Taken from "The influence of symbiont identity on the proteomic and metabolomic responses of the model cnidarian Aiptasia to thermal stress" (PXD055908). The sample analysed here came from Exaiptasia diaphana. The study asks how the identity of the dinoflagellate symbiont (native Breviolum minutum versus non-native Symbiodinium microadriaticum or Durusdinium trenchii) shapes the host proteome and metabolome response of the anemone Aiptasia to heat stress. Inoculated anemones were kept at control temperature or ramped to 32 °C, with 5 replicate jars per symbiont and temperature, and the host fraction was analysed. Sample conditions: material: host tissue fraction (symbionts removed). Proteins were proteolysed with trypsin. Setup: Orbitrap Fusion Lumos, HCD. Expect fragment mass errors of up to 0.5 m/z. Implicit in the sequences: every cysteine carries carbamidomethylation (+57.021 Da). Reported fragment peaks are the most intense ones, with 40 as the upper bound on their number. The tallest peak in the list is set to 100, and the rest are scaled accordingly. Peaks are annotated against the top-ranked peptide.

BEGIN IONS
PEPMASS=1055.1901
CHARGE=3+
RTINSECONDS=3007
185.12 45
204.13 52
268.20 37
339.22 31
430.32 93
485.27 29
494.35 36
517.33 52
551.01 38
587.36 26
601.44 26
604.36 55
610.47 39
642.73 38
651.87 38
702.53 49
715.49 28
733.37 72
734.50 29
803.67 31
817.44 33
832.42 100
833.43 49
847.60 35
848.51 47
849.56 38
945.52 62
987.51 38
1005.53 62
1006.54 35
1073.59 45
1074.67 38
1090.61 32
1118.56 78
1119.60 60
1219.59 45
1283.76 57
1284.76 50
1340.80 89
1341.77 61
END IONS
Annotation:
  204.13 y2 +GK
  430.32 y4 +PE
  517.33 y5 +S
  604.36 y6 +S
  733.37 y7 +E
  832.42 y8 +V
  945.52 y9 +I
  1073.59 y10 +Q
  1283.76 y12 +PI
  1340.80 y13 +G
  587.36 b5
  817.44 b7 +TE
  1005.53 b9 +ST
  1118.56 b10 +I
  1219.59 b11 +T
  610.47 b11^2
  715.49 y7-H2O
  987.51 b9-H2O
  601.44 b11-H2O^2
  734.50 y7 isotope
  833.43 y8 isotope
  1006.54 b9 isotope
  1074.67 y10 isotope
  1119.60 b10 isotope
  1284.76 y12 isotope
  1341.77 y13 isotope
Proposed sequence: ARTEETESTITTTTTAEGPIQIVESSPEGK
Conf.: high, 99%
Lower-ranked matches: nothing close
PTMs: none | Precursor error: +2.2 ppm | Intensity explained: 72% | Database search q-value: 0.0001 | Protein's organism: Exaiptasia diaphana | Observed mass: 3162.548 Da | Residues the ladder does not order: A1-E5, T6-E7, S8-T9, T12-E17, P19-I20, P27-E28, G29-K30